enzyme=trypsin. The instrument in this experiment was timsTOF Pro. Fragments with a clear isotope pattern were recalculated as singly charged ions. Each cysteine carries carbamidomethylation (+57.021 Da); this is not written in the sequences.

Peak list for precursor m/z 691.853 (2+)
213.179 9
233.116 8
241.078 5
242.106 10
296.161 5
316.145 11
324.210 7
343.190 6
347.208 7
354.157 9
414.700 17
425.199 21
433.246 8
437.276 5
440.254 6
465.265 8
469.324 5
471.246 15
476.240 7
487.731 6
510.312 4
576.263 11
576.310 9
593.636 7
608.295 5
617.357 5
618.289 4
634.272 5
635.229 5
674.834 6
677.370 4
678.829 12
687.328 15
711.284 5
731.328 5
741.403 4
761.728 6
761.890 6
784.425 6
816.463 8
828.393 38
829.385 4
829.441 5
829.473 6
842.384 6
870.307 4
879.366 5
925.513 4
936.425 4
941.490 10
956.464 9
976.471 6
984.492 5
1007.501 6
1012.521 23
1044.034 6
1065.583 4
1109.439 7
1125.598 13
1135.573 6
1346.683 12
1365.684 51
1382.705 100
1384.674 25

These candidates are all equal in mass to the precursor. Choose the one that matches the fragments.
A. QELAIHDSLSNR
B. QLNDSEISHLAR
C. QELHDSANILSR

It is A, QELAIHDSLSNR.

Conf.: firm
Fragment matches: 1382.705 -> precursor; 828.393 -> y7; 1012.521 -> y9; 425.199 -> b4-NH3; 414.700 -> y7(2+); 471.246 -> y8(2+); 1125.598 -> y10; 941.490 -> y8; 576.310 -> y5; 1007.501 -> b9; 241.078 -> b2-NH3